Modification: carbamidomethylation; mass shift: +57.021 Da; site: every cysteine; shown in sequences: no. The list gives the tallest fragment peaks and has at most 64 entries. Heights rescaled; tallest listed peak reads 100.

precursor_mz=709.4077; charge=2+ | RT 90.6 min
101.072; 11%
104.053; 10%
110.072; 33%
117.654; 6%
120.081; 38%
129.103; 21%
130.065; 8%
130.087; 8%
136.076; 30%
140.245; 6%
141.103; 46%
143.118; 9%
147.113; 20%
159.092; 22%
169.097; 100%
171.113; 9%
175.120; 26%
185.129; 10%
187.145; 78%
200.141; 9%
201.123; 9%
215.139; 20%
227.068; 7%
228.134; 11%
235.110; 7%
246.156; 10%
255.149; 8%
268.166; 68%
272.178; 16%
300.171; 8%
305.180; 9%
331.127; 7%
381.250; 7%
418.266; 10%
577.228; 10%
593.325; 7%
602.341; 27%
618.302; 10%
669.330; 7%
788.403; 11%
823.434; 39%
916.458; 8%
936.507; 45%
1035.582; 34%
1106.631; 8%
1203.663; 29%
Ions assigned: 147.11 = y1 +K; 305.18 = y3 +GT; 418.27 = y4 +L; 823.43 = y7 +NQY; 936.51 = y8 +L; 1035.58 = y9 +V; 1106.63 = y10 +A; 1203.66 = y11 +P; 602.34 = y11^2; 215.14 = b2 +TL; 129.10 = y1-H2O; 130.09 = y1-NH3; 593.33 = y11-H2O^2; 187.15 = a2; 268.17 = internal PAV; 381.25 = internal LPAV; 101.07 = imm Q; 136.08 = imm Y
Candidates, best first:
* TLPAVLNQYLGTK 99%
Elemental formula: C65H108N16O19; Monoisotopic mass: 1416.7977 Da; Mass error: +2.2 ppm; Intensity explained: 51%; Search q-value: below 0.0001; Species: Paracoccus denitrificans; Measured neutral mass: 1416.801 Da; Order not fixed by the main ion series: T1-L2, N7-Y9, G11-T12

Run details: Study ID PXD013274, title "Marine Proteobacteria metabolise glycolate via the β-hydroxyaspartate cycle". The specimen is from Paracoccus denitrificans PD1222. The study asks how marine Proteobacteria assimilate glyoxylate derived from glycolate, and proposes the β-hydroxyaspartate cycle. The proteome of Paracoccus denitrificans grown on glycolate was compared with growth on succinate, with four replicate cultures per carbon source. Proteins were digested with trypsin. Acquired on Q Exactive.